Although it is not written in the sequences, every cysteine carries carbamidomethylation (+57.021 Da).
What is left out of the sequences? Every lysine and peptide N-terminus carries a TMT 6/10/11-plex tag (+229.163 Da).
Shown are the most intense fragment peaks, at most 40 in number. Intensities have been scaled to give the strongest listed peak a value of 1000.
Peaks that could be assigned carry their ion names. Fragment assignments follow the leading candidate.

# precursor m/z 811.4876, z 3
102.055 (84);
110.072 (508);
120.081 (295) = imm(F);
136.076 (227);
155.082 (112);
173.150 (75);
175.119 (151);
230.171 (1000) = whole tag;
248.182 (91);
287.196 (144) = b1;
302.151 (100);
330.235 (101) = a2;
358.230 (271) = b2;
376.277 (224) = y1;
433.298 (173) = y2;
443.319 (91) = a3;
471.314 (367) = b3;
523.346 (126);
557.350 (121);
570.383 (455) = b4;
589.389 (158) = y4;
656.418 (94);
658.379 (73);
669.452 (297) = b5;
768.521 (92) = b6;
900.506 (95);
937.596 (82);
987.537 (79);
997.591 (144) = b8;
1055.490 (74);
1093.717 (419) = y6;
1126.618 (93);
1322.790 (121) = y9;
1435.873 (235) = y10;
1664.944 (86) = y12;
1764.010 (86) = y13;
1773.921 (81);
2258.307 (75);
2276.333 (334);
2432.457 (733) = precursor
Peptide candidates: {"GALVVVNDLGGDFKGVGK": "99%"}
Mods: only the fixed ones
Mass error: +0.1 ppm
Bonds covered: 12 of 17
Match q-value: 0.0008
Taxon: Homo sapiens
Measured neutral mass: 2431.441 Da

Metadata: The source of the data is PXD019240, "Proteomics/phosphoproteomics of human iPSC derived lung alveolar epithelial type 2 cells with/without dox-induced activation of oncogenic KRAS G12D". The sample was obtained from Homo sapiens. Sample details: strain: iPSC line with NKX2-1 GFP and SFTPC tdTomato reporters; material: iPSC-derived alveolar epithelial type 2 cells; genotype: doxycycline-inducible KRAS G12D in AAVS1; extract: whole proteome; tmt mix: doxycycline vs vehicle. Digestion protease: trypsin. The experiment used Q Exactive HF-X as its mass spectrometer. Multiply charged fragments may be listed at their singly charged m/z, since the data were charge-deconvoluted.